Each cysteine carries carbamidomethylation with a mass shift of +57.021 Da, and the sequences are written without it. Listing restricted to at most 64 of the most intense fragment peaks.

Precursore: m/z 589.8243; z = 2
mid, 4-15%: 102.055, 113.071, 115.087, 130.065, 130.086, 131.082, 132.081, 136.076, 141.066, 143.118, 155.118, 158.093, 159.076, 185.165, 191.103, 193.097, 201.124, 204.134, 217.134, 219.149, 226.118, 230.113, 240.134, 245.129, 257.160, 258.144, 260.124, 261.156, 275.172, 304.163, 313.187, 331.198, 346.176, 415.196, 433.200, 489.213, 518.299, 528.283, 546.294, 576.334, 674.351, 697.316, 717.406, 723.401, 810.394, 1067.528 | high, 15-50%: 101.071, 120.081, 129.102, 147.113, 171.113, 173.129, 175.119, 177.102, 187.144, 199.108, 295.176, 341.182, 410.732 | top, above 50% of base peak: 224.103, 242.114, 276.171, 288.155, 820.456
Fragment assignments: 101.07: imm Q; 120.08: imm F; 129.10: y1-H2O; 130.09: y1-NH3; 131.08: a2; 141.07: b2-H2O; 147.11: y1; 159.08: b2; 242.11: b3-H2O; 257.16: y2-H2O; 258.14: y2-NH3; 260.12: b3; 275.17: y2; 341.18: b4-H2O; 346.18: int PFT; 410.73: y7++; 546.29: int PFTSL; 576.33: y5; 674.35: int PFTSLQ; 723.40: y6; 820.46: y7
What it could be:
1. GTTVPFTSLQK (secure, 99%)
PTMs: none
Precursor error: -0.2 ppm
Protein match: Dihydrolipoamide acetyltransferase component of pyruvate dehydrogenase complex (D9Q98_007147, A0A9D4TJK7)
Position in protein: 269-279

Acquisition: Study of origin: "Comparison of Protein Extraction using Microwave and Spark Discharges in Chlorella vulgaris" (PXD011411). Sample organism: Chlorella vulgaris. Conditions of this sample: material: whole cells; treatment: spark discharge; extract: pellet; time: directly processed. Proteins were subjected to digestion with trypsin. Fragmentation was carried out by HCD, with Q Exactive as the instrument.